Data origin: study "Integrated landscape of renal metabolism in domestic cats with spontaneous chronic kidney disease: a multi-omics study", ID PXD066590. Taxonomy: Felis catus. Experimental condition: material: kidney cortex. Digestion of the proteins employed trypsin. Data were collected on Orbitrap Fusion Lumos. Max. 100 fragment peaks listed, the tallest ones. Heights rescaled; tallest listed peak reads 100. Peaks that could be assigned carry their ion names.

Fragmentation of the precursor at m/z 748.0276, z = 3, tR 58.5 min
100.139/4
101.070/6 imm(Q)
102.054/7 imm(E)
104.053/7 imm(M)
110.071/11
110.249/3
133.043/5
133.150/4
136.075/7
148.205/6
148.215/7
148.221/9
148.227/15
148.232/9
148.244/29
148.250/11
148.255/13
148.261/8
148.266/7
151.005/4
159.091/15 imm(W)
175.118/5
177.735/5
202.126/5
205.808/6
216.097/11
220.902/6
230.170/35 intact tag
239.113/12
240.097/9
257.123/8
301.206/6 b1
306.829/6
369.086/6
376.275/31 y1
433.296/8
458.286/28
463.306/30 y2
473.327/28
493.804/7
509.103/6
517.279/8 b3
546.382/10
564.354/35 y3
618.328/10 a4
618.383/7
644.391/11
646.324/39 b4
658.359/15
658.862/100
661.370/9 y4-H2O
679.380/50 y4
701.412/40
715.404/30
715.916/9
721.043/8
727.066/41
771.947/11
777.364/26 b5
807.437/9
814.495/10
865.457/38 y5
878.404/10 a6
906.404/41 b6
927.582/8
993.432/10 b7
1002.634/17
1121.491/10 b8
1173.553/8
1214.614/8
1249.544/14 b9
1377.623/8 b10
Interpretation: (+229.16)-ASEEMESQQQWDTSK(+229.16) 99%
Mods: a TMT 6/10/11-plex tag on the N-terminus and a TMT 6/10/11-plex tag on K15 | Elemental formula: C88[13C]8H150N22[15N]2O35S | Calculated monoisotopic mass: 2241.0625 Da | Precursor error: -0.7 ppm | Protein match: Spectrin beta chain (SPTBN1, A0ABI7VQT8) | Location: 2111-2125 | Measured neutral mass: 2241.061 Da | Residues the ladder does not order: S2-E3